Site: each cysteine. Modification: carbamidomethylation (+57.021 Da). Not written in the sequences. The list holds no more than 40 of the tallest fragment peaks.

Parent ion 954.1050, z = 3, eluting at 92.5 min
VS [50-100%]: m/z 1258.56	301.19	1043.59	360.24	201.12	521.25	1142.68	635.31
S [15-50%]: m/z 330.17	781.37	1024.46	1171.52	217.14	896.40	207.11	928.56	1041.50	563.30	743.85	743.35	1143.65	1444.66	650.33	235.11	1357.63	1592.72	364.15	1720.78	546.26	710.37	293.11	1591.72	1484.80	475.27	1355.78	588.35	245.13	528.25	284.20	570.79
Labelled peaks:
563.30,y4
650.33,y5
781.37,y6
896.40,y7
1024.46,y8
1171.52,y9
1258.56,y10
1357.63,y11
1444.66,y12
1591.72,y13
1720.78,y14
284.20,b3
710.37,b7
1041.50,b10
521.25,b10²⁺
570.79,b11²⁺
635.31,b12²⁺
743.35,b14-H2O²⁺
207.11,int(FS-CO)
235.11,int(FS)
364.15,int(EFS)
743.85,b14-H2O²⁺ isotope
1592.72,y13 isotope
Hits: {"AIVM(+15.99)AHAPD(-18.01)HVEFSVSFQDMSPQYR": 0.80, "AIVMAH(+15.99)APD(-18.01)HVEFSVSFQDMSPQYR": 0.05, "something else": 0.15}
Precursor neutral mass: 2859.293 Da

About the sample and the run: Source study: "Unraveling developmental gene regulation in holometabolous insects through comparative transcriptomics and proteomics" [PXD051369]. The sample analysed here came from Bombyx mori. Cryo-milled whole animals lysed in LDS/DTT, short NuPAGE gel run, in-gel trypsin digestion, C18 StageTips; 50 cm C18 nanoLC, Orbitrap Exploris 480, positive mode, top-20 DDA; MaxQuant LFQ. Enzymatic digestion was performed using trypsin. Precursors were fragmented using HCD; instrument: Orbitrap Exploris 480.